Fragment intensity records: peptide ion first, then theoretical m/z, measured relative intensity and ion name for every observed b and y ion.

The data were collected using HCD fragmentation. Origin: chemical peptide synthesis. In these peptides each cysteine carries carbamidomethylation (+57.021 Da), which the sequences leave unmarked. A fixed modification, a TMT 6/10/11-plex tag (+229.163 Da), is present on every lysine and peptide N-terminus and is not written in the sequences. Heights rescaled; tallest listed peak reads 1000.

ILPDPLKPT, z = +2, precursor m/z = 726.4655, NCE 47
* 217.118|60 (y(2))
* 343.254|1000 (b(1))
* 456.338|360 (b(2))
* 574.376|50 (y(3))
* 668.418|210 (b(4))
* 687.460|20 (y(4))
* 784.513|110 (y(5))
* 878.555|10 (b(6))

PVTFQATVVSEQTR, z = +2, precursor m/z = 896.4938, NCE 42
* 175.119|920 (y(1))
* 276.167|210 (y(2))
* 327.223|170 (b(1))
* 404.225|530 (y(3))
* 426.291|1000 (b(2))
* 527.339|840 (b(3))
* 533.268|100 (y(4))
* 620.300|190 (y(5))
* 633.328|100 (y(11)²⁺)
* 674.407|330 (b(4))
* 719.368|140 (y(6))
* 802.466|370 (b(5))
* 818.437|100 (y(7))
* 873.503|270 (b(6))
* 919.484|120 (y(8))
* 974.551|230 (b(7))
* 990.521|110 (y(9))
* 1073.619|60 (b(8))
* 1118.580|70 (y(10))
* 1265.648|80 (y(11))
* 1366.696|60 (y(12))

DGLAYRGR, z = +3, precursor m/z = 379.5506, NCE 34
* 175.119|200 (y(1))
* 232.140|170 (y(2))
* 276.156|70 (y(4)²⁺)
* 311.675|50 (y(5)²⁺)
* 345.197|210 (b(1))
* 368.217|30 (y(6)²⁺)
* 396.727|1000 (y(7)²⁺)
* 402.219|630 (b(2))
* 453.256|60 (b(6)²⁺)
* 515.303|480 (b(3))
* 551.305|20 (y(4))
* 586.340|230 (b(4))
* 622.342|20 (y(5))
* 749.403|20 (b(5))

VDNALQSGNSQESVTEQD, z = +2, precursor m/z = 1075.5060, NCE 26
* 134.045|30 (y(1))
* 262.103|1000 (y(2))
* 329.239|70 (b(1))
* 391.146|170 (y(3))
* 444.266|120 (b(2))
* 492.194|490 (y(4))
* 558.308|100 (b(3))
* 591.262|100 (y(5))
* 629.346|240 (b(4))
* 678.294|140 (y(6))
* 742.430|720 (b(5))
* 807.337|80 (y(7))
* 870.488|940 (b(6))
* 935.395|40 (y(8))
* 957.520|300 (b(7))
* 1014.542|110 (b(8))
* 1022.427|50 (y(9))
* 1128.585|310 (b(9))
* 1215.617|190 (b(10))
* 1343.675|230 (b(11))
* 1408.582|40 (y(13))
* 1472.718|300 (b(12))
* 1559.750|140 (b(13))
* 1658.818|280 (b(14))
* 1759.866|60 (b(15))
* 1888.909|30 (b(16))

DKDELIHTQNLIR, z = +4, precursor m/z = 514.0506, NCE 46
* 175.119|260 (y(1))
* 288.203|50 (y(2))
* 345.197|50 (b(1))
* 351.731|30 (b(2)²⁺)
* 401.287|50 (y(3))
* 409.245|660 (b(3)²⁺)
* 470.938|30 (b(8)³⁺)
* 473.766|1000 (b(4)²⁺)
* 515.330|110 (y(4))
* 530.308|390 (b(5)²⁺)
* 586.850|140 (b(6)²⁺)
* 643.389|110 (y(5))
* 744.436|150 (y(6))
* 817.482|40 (b(3))
* 881.495|40 (y(7))
* 946.525|70 (b(4))
* 1059.609|40 (b(5))

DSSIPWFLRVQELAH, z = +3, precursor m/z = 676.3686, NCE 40
* 156.077|1000 (y(1))
* 227.114|170 (y(2))
* 340.198|20 (y(3))
* 345.197|100 (b(1))
* 432.229|60 (b(2))
* 519.261|320 (b(3))
* 632.345|330 (b(4))
* 666.369|60 (b(9)²⁺)
* 698.380|10 (y(11)²⁺)
* 729.398|10 (b(5))
* 779.933|70 (b(11)²⁺)
* 844.454|340 (b(12)²⁺)
* 900.996|100 (b(13)²⁺)
* 915.477|50 (b(6))
* 936.514|30 (b(14)²⁺)
* 965.553|10 (y(8))
* 1062.546|20 (b(7))
* 1112.621|10 (y(9))
* 1298.700|10 (y(10))
* 1395.753|20 (y(11))
* 1687.901|10 (b(12))

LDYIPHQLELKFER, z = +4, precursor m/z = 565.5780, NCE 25
* 175.119|100 (y(1))
* 458.281|250 (b(2))
* 461.290|50 (y(5)²⁺)
* 476.944|50 (y(9)³⁺)
* 484.774|150 (b(6)²⁺)
* 509.294|1000 (y(10)³⁺)
* 525.811|100 (y(6)²⁺)
* 548.803|150 (b(7)²⁺)
* 582.353|300 (y(7)²⁺)
* 601.344|150 (y(12)³⁺)
* 621.345|450 (b(3))
* 646.382|500 (y(8)²⁺)
* 695.731|150 (b(13)³⁺)
* 714.912|300 (y(9)²⁺)
* 734.429|650 (b(4))
* 763.438|700 (y(10)²⁺)

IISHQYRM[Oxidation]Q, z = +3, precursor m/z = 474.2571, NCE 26
* 147.076|90 (y(1))
* 294.112|30 (y(2))
* 340.718|410 (b(4)²⁺)
* 343.254|90 (b(1))
* 371.171|50 (y(5)²⁺)
* 404.748|550 (b(5)²⁺)
* 439.701|110 (y(6)²⁺)
* 450.213|120 (y(3))
* 456.338|260 (b(2))
* 483.217|30 (y(7)²⁺)
* 486.279|50 (b(6)²⁺)
* 539.759|20 (y(8)²⁺)
* 543.370|1000 (b(3))
* 564.330|150 (b(7)²⁺)
* 613.276|710 (y(4))
* 680.429|490 (b(4))
* 741.335|770 (y(5))
* 878.394|40 (y(6))
* 965.426|20 (y(7))

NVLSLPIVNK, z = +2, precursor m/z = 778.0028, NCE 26
* 344.213|150 (b(1))
* 376.276|90 (y(1))
* 400.266|10 (y(5)²⁺)
* 443.282|290 (b(2))
* 490.319|190 (y(2))
* 556.366|300 (b(3))
* 589.387|100 (y(3))
* 643.398|280 (b(4))
* 702.471|20 (y(4))
* 756.482|760 (b(5))
* 799.524|1000 (y(5))
* 912.608|160 (y(6))
* 966.619|80 (b(7))
* 999.640|300 (y(7))
* 1065.687|110 (b(8))
* 1112.724|270 (y(8))
* 1179.730|60 (b(9))
* 1211.792|100 (y(9))

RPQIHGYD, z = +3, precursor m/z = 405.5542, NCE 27
* 134.045|70 (y(1))
* 297.108|50 (y(2))
* 306.195|10 (b(3)²⁺)
* 362.737|30 (b(4)²⁺)
* 431.266|270 (b(5)²⁺)
* 459.777|1000 (b(6)²⁺)
* 541.309|90 (b(7)²⁺)